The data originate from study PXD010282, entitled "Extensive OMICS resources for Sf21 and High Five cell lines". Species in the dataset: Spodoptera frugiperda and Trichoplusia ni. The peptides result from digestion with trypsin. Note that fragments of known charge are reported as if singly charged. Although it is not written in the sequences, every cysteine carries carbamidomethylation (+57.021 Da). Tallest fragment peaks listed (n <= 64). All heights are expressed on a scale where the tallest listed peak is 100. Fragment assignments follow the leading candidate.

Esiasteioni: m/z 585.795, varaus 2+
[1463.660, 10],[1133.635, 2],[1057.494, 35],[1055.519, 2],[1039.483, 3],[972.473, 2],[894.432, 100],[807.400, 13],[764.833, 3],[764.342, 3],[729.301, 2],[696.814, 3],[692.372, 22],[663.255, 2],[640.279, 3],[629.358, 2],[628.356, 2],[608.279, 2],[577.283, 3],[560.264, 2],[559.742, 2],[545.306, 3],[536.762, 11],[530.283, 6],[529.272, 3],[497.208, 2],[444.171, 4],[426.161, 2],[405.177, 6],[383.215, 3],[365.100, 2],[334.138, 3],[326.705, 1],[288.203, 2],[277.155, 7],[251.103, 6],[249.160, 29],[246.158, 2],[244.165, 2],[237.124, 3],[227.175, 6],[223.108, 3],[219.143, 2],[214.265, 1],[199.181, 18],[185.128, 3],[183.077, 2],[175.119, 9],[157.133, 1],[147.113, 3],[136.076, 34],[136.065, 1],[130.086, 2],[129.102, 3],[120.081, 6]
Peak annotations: 175.119 is y1 +R | 288.203 is y2 +I | 545.306 is y4 +EQ | 692.372 is y5 +F | 807.400 is y6 +D | 894.432 is y7 +S | 1057.494 is y8 +Y | 277.155 is b2 +IY | 1039.483 is y8-18 | 249.160 is a2 | 577.283 is precursor-17^2 | 223.108 is int. YS-28 | 251.103 is int. YS | 405.177 is int. FEQ | 120.081 is immonium F | 136.076 is immonium Y
Best candidate: IYSDFEQIR (prob. 99%)
Theoretical neutral mass: 1169.5717 Da
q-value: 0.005
Protein: dynamin GTPase (LOC113508433, A0A7E5X4C8)
Location: 100-108
Species: Trichoplusia ni
Precursor neutral mass: 1169.575 Da
Stretches of unproven order: E6-Q7